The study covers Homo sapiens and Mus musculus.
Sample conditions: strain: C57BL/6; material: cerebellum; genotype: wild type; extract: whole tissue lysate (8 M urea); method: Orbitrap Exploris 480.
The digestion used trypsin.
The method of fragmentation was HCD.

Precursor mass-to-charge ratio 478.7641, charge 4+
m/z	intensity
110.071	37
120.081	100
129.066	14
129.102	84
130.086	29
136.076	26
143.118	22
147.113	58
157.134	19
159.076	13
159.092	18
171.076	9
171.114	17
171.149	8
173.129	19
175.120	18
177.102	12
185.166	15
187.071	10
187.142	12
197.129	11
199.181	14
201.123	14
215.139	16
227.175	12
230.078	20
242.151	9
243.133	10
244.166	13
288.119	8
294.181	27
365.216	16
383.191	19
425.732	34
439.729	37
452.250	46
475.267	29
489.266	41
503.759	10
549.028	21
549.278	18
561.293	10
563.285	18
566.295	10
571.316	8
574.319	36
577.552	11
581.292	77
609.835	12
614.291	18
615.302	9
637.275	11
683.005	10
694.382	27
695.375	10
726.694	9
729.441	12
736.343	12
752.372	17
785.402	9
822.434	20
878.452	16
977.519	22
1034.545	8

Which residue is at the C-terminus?
Lysine (K)

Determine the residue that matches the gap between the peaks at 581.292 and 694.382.
Measured gap 113.090 versus residue mass 113.084: a match to leucine or isoleucine (L/I).

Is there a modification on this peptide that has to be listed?
The answer is yes: carbamidomethylation on C6.

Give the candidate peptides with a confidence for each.
KIPHEC(+57.02)LVIGALESAFK, 99%

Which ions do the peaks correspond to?
- 120.081: F immonium
- 129.102: y1-H2O
- 581.292: y5
- 147.113: y1
- 452.250: y4
- 489.266: b8++
- 110.071: H immonium
- 439.729: b7++
- 574.319: b10++
- 130.086: y1-NH3
- 294.181: y2
- 694.382: y6
- 143.118: int IG-CO
- 977.519: b8
- 822.434: y8
- 383.191: b6++
- 563.285: y5-H2O
- 171.114: int IG
- 365.216: y3
- 215.139: int LE-CO
- 878.452: b7
- 129.066: int GA
- 159.076: int SA
- 736.343: int PHEC(+57.02)LV
- 609.835: b11++
- 637.275: int PHEC(+57.02)L
- 243.133: int LE
- 242.151: int IGA
- 288.119: int ESA